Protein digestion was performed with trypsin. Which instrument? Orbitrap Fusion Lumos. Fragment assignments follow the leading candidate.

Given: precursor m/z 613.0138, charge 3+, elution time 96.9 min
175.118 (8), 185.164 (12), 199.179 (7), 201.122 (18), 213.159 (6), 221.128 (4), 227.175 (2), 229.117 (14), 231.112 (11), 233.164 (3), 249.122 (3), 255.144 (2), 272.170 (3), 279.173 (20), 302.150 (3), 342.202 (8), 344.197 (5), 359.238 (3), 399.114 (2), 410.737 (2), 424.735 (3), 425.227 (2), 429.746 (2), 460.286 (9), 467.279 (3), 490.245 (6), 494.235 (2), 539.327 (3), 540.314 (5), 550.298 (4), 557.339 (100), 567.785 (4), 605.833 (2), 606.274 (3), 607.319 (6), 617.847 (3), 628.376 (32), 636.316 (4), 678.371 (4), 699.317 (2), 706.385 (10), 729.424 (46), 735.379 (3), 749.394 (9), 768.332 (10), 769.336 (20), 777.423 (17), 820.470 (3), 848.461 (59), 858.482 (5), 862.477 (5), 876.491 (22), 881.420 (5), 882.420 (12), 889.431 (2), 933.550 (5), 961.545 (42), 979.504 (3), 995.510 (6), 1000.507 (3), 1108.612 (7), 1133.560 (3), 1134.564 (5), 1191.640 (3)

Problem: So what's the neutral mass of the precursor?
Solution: 1836.020 Da; that is (m/z − 1.00728) times 3.

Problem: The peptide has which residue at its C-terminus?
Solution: Arginine, i.e. R.

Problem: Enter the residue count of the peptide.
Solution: 18 residues long.

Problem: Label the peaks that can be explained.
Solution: y1 at 175.118; y3 at 359.238; y4 at 460.286; y5 at 557.339; y5++ at 279.173; y6 at 628.376; y7 at 729.424; y8 at 876.491; b2 at 213.159; b5 at 550.298; b6 at 607.319; b7 at 706.385; b8 at 777.423; b9 at 848.461; b9++ at 424.735; b10 at 961.545; b11 at 1108.612; y5-H2O at 539.327; y5-NH3 at 540.314; y8-H2O at 858.482; y8-H2O++ at 429.746; b12-H2O at 1191.640; a2 at 185.164; a9 at 820.470; a10 at 933.550; internal-FT-CO at 221.128; internal-FT-H2O at 231.112; internal-FT at 249.122

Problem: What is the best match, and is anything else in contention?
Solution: VLAEHGVAALFTAPTAIR
Assignment confidence: firm
Likely also present: DLLIYDSMPR, 2+, precursor 611.81. Ions: b2 at 229.117; y2 at 272.170; b3 at 342.202; y4 at 490.245; y6 at 768.332; y7 at 881.420